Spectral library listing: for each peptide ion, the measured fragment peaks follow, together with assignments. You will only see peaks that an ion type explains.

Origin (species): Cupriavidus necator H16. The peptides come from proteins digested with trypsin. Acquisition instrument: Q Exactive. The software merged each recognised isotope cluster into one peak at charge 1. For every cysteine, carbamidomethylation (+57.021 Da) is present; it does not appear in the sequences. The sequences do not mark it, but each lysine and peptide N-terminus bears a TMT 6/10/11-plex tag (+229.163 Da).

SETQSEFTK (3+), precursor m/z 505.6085
101.072 = 17 immonium Q / 102.056 = 28 immonium E /
120.081 = 100 immonium F / 189.088 = 7 internal SE-CO /
199.072 = 12 internal SE-H2O / 217.083 = 10 internal SE /
221.129 = 4 internal FT-CO / 230.171 = 53 intact tag /
231.114 = 4 internal FT-H2O / 249.125 = 5 internal FT /
317.203 = 12 b1 / 376.277 = 66 y1 /
418.251 = 11 a2 / 446.246 = 40 b2 /
459.314 = 4 y2-H2O / 477.325 = 82 y2 /
519.298 = 10 a3 / 529.283 = 37 b3-H2O /
547.293 = 41 b3 / 606.383 = 11 y3-H2O /
624.393 = 55 y3 / 647.357 = 10 a4 /
657.342 = 8 b4-H2O / 675.352 = 31 b4 /
734.388 = 5 a5 / 735.431 = 5 y4-H2O /
744.373 = 32 b5-H2O / 753.435 = 9 y4 /
762.383 = 17 b5 / 840.468 = 9 y5 /
863.431 = 8 a6 / 891.426 = 17 b6 /
1514.806 = 8 p
Est. probability: 0.99

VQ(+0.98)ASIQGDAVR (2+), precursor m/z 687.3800
101.072 = 11 immonium Q / 112.088 = 9 immonium R-NH3 /
158.093 = 17 y1-NH3 / 175.120 = 63 y1 /
230.171 = 100 intact tag / 301.245 = 7 a1 /
329.240 = 10 b1 / 345.226 = 16 y3 /
458.283 = 7 b2 / 501.322 = 5 a3 /
616.350 = 7 b4 / 678.870 = 7 p-NH3²⁺ /
916.479 = 5 y9 / 1029.540 = 7 b8
Est. probability: 0.98

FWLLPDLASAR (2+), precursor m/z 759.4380
112.088 = 6 immonium R-NH3 / 120.082 = 15 immonium F /
158.094 = 11 y1-NH3 / 159.078 = 7 internal AS /
159.093 = 13 immonium W / 175.120 = 41 y1 /
185.094 = 4 internal PD-CO / 213.089 = 18 internal PD /
229.131 = 7 y2-NH3 / 230.172 = 93 intact tag /
246.158 = 4 y2 / 300.157 = 2 internal DLA /
300.173 = 4 internal WL / 316.165 = 5 y3-NH3 /
326.173 = 13 internal LPD / 333.190 = 4 y3 /
349.246 = 25 a1 / 377.241 = 54 b1 /
387.200 = 4 y4-NH3 / 397.209 = 3 internal PDLA /
517.313 = 72 y5 / 535.327 = 11 a2 /
563.320 = 32 b2 / 615.311 = 4 y6-NH3 /
632.341 = 3 y6 / 648.410 = 8 a3 /
676.405 = 48 b3 / 712.363 = 5 y7-NH3 /
729.392 = 29 y7 / 789.489 = 36 b4 /
842.476 = 20 y8 / 955.561 = 17 y9 /
1001.572 = 18 b6 / 1141.642 = 27 y10 /
1517.875 = 100 p
Est. probability: 0.99